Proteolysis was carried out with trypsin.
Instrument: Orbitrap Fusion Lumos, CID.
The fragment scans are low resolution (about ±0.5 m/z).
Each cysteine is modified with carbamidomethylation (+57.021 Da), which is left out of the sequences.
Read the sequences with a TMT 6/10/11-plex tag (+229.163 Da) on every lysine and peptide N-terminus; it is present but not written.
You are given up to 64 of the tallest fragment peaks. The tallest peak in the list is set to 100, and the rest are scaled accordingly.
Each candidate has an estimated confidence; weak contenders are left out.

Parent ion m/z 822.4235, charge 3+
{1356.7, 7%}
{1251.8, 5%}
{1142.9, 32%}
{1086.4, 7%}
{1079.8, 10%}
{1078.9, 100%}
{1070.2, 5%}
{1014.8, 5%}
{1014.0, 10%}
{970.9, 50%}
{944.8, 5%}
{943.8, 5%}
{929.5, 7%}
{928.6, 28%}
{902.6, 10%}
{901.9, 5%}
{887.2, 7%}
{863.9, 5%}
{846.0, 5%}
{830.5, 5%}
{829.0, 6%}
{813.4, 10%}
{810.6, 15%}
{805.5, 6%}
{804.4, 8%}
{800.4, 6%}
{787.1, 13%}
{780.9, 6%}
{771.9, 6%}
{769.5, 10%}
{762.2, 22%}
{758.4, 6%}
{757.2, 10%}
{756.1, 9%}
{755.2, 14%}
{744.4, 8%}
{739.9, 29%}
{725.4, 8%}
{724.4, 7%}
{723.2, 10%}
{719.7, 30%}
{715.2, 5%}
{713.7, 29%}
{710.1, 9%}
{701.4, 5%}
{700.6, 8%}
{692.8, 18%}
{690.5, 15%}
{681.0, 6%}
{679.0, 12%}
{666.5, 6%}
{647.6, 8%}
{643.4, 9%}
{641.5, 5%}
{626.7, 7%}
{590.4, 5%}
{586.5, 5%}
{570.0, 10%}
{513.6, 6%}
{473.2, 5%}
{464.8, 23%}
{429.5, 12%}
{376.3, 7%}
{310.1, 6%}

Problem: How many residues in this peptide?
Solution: Length: 19 residues.

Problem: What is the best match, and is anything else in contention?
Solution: {"DLGTQLAPIIQEFFHSEQY": "99%"}

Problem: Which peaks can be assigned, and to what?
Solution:
m/z 310.1: y2
m/z 429.5: b6^2
m/z 464.8: b7^2
m/z 570.0: b9^2
m/z 626.7: b10^2
m/z 690.5: b11^2
m/z 744.4: b5
m/z 755.2: b12^2
m/z 769.5: y12^2
m/z 928.6: b7
m/z 929.5: b7 isotope
m/z 970.9: b15^2
m/z 1014.0: b16^2
m/z 1078.9: b17^2
m/z 1086.4: y8
m/z 1142.9: b18^2
m/z 1251.8: b10

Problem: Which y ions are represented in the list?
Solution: y2, y8 and y12.

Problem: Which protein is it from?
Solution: 3-hydroxyanthranilate 3,4-dioxygenase (Haao, P46953), residues 136 to 154.

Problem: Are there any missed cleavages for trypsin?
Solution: No missed cleavages.